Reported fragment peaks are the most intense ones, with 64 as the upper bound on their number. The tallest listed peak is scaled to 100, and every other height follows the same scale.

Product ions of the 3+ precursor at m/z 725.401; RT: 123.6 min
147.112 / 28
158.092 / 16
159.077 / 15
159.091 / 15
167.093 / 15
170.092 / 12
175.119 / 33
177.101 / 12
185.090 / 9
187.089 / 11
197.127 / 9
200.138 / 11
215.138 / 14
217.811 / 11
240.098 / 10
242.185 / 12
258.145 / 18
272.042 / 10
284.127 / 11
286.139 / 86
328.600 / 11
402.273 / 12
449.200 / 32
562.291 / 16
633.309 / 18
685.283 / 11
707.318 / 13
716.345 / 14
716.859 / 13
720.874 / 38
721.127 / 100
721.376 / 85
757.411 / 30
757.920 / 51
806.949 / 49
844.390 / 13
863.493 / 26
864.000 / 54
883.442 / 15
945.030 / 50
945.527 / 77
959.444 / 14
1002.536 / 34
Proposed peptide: (cam)-LDYLVSSRPTAVNLADAALK, 0.35
Assigned peaks: 147.112 y1, 242.185 y2-H2O, 258.145 a2, 286.139 b2, 402.273 y4, 449.200 b3, 562.291 b4, 757.411 y15(2+), 806.949 y16(2+), 863.493 y17(2+), 864.000 y17(2+) M+1, 945.030 y18(2+), 945.527 y18(2+) M+1, 1002.536 y19(2+)

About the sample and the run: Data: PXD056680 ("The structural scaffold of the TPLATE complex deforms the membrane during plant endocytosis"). Organism(s): Arabidopsis thaliana. Enzyme used for proteolysis: trypsin.